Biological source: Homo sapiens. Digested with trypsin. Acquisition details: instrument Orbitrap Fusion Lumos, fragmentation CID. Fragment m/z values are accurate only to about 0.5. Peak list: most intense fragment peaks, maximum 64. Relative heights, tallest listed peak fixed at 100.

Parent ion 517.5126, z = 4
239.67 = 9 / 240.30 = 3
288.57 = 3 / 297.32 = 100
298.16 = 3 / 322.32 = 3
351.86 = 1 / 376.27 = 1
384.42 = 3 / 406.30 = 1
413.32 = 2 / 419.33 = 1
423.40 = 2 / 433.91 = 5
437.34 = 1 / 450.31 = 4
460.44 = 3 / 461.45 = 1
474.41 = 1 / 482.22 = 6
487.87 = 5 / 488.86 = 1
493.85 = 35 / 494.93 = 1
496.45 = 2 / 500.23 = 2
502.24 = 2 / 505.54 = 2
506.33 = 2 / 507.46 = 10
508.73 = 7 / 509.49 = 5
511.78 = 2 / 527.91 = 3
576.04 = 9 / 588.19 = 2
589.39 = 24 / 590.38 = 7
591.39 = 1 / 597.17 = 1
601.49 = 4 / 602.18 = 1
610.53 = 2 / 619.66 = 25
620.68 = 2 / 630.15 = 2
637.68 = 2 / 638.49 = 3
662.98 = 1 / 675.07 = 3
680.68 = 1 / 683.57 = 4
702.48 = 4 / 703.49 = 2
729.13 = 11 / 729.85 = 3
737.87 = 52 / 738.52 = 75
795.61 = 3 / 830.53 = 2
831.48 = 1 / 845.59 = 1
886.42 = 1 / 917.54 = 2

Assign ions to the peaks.
- y3++, 239.67
- y4++, 297.32
- y2, 322.32
- y7++, 433.91
- y12+++, 493.85
- y8++, 507.46
- b7++, 527.91
- y9++, 576.04
- b3, 589.39
- b3 isotope, 590.38
- b8++, 601.49
- y10++, 619.66
- y11++, 683.57
- b4, 702.48
- b4 isotope, 703.49
- b11-H2O++, 729.13
- b11++, 737.87
- b12++, 795.61
- b5, 830.53
- b5 isotope, 831.48
- b6, 917.54

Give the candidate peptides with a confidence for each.
- [TMT6plex]-LMDLQSHFGTDDRFR, probability 99%

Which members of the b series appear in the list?
b3, b4, b5, b6, b7, b8, b11 and b12.

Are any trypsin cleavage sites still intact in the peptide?
Missed sites: 1, after R13.

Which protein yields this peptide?
Nucleolar protein 8 (NOL8, Q76FK4), residues 866 to 880.